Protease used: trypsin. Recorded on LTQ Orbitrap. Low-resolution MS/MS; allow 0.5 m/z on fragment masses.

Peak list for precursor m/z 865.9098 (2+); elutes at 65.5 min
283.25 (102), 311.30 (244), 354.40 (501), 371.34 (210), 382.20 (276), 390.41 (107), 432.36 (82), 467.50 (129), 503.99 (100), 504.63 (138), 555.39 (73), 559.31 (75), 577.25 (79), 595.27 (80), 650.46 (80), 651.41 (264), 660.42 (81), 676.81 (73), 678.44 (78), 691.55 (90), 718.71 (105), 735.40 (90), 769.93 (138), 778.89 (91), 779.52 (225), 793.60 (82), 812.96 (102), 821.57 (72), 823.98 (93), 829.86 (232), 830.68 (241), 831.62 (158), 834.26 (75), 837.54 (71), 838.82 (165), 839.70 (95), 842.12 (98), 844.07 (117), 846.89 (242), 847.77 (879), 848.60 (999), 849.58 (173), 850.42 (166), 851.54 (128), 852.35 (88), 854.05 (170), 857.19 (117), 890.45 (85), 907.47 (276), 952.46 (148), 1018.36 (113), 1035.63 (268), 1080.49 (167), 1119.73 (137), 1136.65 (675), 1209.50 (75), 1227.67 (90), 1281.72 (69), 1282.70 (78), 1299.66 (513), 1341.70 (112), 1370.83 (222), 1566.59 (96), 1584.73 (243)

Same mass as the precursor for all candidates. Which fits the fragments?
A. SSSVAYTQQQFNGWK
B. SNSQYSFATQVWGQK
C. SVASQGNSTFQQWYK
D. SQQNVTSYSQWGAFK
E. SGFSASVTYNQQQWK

Option A: SSSVAYTQQQFNGWK.

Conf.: almost certain, 99%
Assignments:
- 390.41: y3
- 651.41: y5
- 779.52: y6
- 907.47: y7
- 1035.63: y8
- 1136.65: y9
- 1299.66: y10
- 650.46: y10^2
- 1370.83: y11
- 735.40: y12^2
- 778.89: y13^2
- 432.36: b5
- 595.27: b6
- 952.46: b9
- 1080.49: b10
- 1227.67: b11
- 1341.70: b12
- 1584.73: b14
- 890.45: y7-NH3
- 1281.72: y10-H2O
- 1282.70: y10-NH3
- 676.81: y11-H2O^2
- 577.25: b6-H2O
- 678.44: b7-H2O
- 1209.50: b11-H2O
- 857.19: parent-H2O^2